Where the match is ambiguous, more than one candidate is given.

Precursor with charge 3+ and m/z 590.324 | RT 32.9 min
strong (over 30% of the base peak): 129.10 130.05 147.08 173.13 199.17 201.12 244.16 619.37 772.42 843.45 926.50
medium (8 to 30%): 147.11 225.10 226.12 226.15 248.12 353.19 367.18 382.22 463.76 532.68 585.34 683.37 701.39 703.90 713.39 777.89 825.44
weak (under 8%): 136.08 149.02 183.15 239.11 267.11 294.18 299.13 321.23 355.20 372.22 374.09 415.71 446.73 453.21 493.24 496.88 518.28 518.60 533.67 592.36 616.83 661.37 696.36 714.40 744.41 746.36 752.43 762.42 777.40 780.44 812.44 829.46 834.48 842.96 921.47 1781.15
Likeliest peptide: KPLTSSSAAPQRPISTQ
Match probability: 0.99
Molecular formula: C75H129N23O26; Monoisotopic mass: 1767.9479 Da; Explained intensity: 40%; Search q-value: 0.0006; From protein: Microtubule-associated protein RP/EB family member 1 (MAPRE1, Q15691); Residues: 151-167
Ions assigned:
y1	147.08
y2	248.12
y7	829.46
y8	926.50
y8++	463.76
b2	226.15
b7	701.39
b8	772.42
b9	843.45
b13++	661.37
y1-NH3	130.05
b3-H2O	321.23
b7-H2O	683.37
b9-H2O	825.44
internal PQR	382.22
internal PQRPI	592.36

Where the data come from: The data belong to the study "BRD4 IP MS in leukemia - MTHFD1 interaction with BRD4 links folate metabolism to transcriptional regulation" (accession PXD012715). The sample was obtained from Homo sapiens. Experimental condition: material: nuclear extract of leukemia cells; extract: BRD4 immunopurification, on-bead digest. Enzyme used for proteolysis: trypsin. Fragmentation: HCD; instrument: Q Exactive.